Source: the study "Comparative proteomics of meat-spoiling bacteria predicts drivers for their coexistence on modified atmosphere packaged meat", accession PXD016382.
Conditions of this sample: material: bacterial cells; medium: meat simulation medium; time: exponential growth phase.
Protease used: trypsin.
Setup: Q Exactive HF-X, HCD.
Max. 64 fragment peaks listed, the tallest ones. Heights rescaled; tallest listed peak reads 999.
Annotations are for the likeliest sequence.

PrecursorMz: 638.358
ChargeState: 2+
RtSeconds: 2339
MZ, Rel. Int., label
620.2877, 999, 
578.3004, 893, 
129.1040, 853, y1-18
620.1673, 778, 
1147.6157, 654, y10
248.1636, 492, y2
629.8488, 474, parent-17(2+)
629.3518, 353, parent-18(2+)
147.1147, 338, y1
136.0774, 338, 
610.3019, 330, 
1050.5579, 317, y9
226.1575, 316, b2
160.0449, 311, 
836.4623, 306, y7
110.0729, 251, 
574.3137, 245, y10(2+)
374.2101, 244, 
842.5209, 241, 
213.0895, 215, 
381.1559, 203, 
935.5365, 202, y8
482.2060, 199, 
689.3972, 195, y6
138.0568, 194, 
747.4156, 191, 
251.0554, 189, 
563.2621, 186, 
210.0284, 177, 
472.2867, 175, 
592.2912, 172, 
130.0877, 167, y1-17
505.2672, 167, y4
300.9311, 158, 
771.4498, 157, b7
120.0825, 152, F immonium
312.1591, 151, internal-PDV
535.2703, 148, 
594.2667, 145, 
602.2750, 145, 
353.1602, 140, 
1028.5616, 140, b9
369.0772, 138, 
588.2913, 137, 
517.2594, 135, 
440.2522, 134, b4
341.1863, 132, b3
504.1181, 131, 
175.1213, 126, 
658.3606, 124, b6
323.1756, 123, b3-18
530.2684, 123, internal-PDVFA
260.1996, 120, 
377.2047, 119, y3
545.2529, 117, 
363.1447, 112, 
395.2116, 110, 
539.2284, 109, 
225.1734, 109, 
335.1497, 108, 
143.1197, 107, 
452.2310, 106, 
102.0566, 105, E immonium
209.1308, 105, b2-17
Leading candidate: KPDVFAIQETK (high, 99%)
PTMs: none | Explained intensity: 43%